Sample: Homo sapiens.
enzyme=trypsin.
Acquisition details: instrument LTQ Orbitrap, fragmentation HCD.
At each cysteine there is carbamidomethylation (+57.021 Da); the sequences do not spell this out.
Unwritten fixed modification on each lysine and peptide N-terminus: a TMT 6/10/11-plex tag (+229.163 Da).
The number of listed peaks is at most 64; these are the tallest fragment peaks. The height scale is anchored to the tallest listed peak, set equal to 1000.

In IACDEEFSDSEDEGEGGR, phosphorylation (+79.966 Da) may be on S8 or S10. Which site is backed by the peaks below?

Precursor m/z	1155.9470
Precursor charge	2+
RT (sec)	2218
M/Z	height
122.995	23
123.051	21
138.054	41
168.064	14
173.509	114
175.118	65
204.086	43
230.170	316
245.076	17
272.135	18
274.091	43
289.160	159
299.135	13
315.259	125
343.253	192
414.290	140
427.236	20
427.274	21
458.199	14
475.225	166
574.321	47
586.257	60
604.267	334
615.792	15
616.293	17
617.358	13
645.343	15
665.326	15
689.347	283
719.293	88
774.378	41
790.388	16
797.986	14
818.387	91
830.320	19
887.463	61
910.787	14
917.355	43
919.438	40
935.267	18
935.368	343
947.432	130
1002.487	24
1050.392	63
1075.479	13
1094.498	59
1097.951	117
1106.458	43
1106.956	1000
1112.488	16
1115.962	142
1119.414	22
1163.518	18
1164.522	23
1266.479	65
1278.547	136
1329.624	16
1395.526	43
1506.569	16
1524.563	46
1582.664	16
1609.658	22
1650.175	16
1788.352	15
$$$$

The site is S8: IACDEEFS[Phospho]DSEDEGEGGR. Agreement with y9 at 935.368 and y10 at 1050.392 is found for S8 but not for S10.

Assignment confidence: 0.99
Matched peaks: y1 175.118, whole tag 230.170, int DE 245.076, y3-NH3 272.135, y3 289.160, a1 315.259, b1 343.253, b2 414.290, y5-NH3 458.199, y5 475.225, b3 574.321, y6-H2O 586.257, y6 604.267, b4 689.347, y7 719.293, b5 818.387, y8-H2O 830.320, y9-H2O 917.355, a6 919.438, y9 935.368, b6 947.432, y10 1050.392, b7 1094.498, p-H3PO4++ 1106.956, y11-H3PO4 1119.414, b8-H3PO4 1163.518, b8-H3PO4 isotope 1164.522, y12-H3PO4 1266.479, b9-H3PO4 1278.547, y13-H3PO4 1395.526, y14-H3PO4 1524.563, b12-H3PO4 1609.658